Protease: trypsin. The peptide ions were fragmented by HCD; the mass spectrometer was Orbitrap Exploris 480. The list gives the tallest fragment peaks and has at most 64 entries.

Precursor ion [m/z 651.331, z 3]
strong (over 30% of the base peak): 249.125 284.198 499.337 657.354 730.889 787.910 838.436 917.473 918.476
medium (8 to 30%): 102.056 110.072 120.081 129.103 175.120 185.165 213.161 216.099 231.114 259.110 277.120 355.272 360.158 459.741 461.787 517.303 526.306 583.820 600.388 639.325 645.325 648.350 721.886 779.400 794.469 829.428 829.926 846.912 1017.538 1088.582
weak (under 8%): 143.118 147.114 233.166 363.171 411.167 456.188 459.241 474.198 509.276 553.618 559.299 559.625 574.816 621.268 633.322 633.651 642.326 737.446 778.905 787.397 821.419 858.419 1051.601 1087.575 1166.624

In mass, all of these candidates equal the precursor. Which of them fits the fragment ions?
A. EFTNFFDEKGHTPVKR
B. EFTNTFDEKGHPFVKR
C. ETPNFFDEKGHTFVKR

Choice A, EFTNFFDEKGHTPVKR. Count the b and y ions that match: 15 for A, 5 for B and 1 for C.

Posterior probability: 0.99
Assigned peaks: 838.436 (y14^2), 657.354 (y11^2), 249.125 (a2), 730.889 (y12^2), 787.910 (y13^2), 499.337 (y4), 120.081 (imm. F), 794.469 (y7), 175.120 (y1), 583.820 (y10^2), 779.400 (y13-17^2), 600.388 (y5), 645.325 (prec-18^3), 829.926 (y14-17^2), 526.306 (y9^2), 360.158 (b3-18), 648.350 (y11-18^2), 277.120 (b2), 216.099 (internal TN), 110.072 (imm. H), 102.056 (a1), 259.110 (b2-18), 829.428 (y14-18^2), 721.886 (y12-18^2), 461.787 (y8^2), 517.303 (y9-18^2), 621.268 (b5-18), 474.198 (b4-18), 737.446 (y6), 574.816 (y10-18^2), 363.171 (internal FTN), 778.905 (y13-18^2), 1051.601 (y9), 1166.624 (y10)